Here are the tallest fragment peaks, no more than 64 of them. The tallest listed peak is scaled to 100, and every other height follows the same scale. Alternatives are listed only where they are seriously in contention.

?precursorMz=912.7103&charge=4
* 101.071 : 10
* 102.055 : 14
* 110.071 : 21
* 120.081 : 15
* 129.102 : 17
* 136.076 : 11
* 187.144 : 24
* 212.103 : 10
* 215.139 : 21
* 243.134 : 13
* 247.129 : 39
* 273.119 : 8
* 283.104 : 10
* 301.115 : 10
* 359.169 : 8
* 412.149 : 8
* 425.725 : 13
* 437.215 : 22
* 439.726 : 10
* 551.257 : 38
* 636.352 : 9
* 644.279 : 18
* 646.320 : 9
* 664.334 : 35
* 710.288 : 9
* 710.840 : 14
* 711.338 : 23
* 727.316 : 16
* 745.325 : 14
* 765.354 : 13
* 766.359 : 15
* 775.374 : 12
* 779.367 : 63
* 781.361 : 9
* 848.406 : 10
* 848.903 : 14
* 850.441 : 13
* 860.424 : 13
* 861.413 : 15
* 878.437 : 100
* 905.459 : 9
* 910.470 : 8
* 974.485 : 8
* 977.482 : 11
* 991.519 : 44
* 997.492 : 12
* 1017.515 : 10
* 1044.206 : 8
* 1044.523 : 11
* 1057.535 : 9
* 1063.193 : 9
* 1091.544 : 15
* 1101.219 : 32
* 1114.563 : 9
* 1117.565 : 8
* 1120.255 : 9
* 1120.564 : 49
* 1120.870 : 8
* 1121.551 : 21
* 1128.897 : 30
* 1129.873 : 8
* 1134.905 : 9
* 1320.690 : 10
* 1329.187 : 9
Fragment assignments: y2 +LD 247.13, y20^2 1114.56, b4 437.22, b5 +N 551.26, b6 +I 664.33, b7 +D 779.37, b8 +V 878.44, b8^2 439.73, b9 +L 991.52, b10 +E 1120.56, b12^2 +GN 646.32, b13^2 +E 710.84, b15^2 +QF 848.41, b18^2 +INA 997.49, b24^2 1329.19, b8-H2O 860.42, b8-NH3 861.41, b9-NH3 974.49, b14-NH3^2 766.36, b24-NH3^2 1320.69, a8 850.44, int(IT-CO) 187.14, int(PN) 212.10, int(IT) 215.14, int(LE) 243.13, int(GNT) 273.12, int(EGN-H2O) 283.10, int(EGN) 301.12, int(PNF) 359.17, int(PNFNGN) 644.28, imm(Q) 101.07, imm(E) 102.06, imm(H) 110.07, imm(F) 120.08, b13^2 isotope 711.34, b15^2 isotope 848.90
Sequences that fit:
#1 LGEHNIDVLEGNEQFINAAKIITHPNFNGNTLD | 90%
Mods: none
Calculated mass: 3646.8016 Da
Mass error: +2.9 ppm
Protein match: Trypsin (P00761)
Location: 58-90
Observed mass: 3646.812 Da

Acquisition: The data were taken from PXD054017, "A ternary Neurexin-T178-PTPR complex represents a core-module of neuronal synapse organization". Species in the dataset: Mus musculus and Rattus norvegicus. Proteolytic enzyme: trypsin.